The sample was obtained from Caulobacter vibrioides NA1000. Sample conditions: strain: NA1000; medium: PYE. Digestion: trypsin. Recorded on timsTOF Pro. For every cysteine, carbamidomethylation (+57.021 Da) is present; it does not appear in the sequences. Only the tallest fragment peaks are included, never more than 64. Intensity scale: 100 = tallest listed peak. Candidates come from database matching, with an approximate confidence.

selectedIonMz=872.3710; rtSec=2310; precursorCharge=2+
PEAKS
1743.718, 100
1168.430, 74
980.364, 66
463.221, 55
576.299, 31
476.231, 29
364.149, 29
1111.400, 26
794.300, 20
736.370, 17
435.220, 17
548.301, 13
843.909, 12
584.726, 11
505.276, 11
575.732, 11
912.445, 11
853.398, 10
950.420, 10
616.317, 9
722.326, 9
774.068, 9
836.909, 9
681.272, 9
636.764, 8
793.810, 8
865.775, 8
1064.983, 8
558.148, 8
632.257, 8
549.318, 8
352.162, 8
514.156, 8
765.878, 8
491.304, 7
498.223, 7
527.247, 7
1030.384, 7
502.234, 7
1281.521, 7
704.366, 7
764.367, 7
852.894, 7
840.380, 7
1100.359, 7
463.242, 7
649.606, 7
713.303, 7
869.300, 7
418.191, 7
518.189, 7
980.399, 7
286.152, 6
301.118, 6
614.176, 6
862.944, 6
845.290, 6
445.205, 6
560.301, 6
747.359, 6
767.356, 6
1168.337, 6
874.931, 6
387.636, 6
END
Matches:
#1 TFDVLGMGEDGM(+15.99)GEGGR: favoured
#2 TFDVLGMGEDGM(+15.99)GGGER: outside chance
Precursor neutral mass: 1742.727 Da
Peak labels (top candidate):
794.30: y(8)
980.36: y(10)
1111.40: y(11)
1168.43: y(12)
584.73: y(12)++
1281.52: y(13)
364.15: b(3)
463.22: b(4)
576.30: b(5)
764.37: b(7)
950.42: b(9)
632.26: y(13)-H2O++
445.21: b(4)-H2O
435.22: a(4)
548.30: a(5)
736.37: a(7)
1743.72: precursor